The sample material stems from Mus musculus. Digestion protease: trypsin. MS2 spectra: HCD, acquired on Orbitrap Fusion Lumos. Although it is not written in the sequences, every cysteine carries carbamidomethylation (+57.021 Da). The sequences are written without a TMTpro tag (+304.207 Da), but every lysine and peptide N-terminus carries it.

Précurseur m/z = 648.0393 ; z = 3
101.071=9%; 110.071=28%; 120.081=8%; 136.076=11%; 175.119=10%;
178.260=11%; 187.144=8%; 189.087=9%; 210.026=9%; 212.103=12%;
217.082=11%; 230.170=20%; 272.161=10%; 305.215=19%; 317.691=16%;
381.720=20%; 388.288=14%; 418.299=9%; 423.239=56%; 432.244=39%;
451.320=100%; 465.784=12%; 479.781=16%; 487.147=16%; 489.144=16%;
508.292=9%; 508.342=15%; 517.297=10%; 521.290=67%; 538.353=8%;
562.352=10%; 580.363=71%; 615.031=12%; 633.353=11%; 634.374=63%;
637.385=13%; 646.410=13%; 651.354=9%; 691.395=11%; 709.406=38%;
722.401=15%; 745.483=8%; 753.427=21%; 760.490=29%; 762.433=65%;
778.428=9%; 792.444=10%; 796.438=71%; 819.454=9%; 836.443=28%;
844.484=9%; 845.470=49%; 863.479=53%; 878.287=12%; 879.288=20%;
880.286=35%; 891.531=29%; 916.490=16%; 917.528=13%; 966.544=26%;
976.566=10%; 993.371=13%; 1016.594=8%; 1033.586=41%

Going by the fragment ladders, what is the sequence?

Neutral precursor mass: 1941.096 Da, from m/z 648.0393 at charge 3+.

y ions, from the C-terminus, starting at water plus a proton (19.018):
y1 451.320: +432.302 = K(+304.21)
y2 580.363: +129.043 = E
y3 709.406: +129.043 = E
y4 796.438: +87.032 = S
y6 966.544: +170.106 = a gap that fits A + V, or G + L/I (order open)
From the last y ion to the intact peptide (MH+): 975.56 = a gap, not read here

b ladder (N-terminus first), start = proton (1.007):
b2 521.290: +520.283 = a gap that fits D + T, or E + S, after taking off the terminal +304.21 (order open)
b3 634.374: +113.084 = L/I
b4 762.433: +128.059 = Q
b5 863.479: +101.046 = T
b6 976.566: +113.087 = L/I
b7 1033.586: +57.020 = G

Across the two ladders, b 1033.586 to the complement of y 796.438: 113.09 = L/I

Putting the steps together: {520.283}LQTLGLSEEK. This is not a full sequence. Any L could be I.

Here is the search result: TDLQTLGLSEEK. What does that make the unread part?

520.283 Da is (tmtpro)-TD, whose residues add up to 520.282.
The whole peptide comes to 1941.092 Da, against 1941.096 measured.

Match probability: 99%
Explained peaks: 101.07 immonium Q, 189.09 internal-SE-CO, 217.08 internal-SE, 272.16 internal-TLG, 305.22 intact tag, 451.32 y1, 521.29 b2, 562.35 y2-H2O, 580.36 y2, 634.37 b3, 691.40 y3-H2O, 709.41 y3, 762.43 b4, 778.43 y4-H2O, 796.44 y4, 845.47 b5-H2O, 863.48 b5, 966.54 y6, 976.57 b6, 1033.59 b7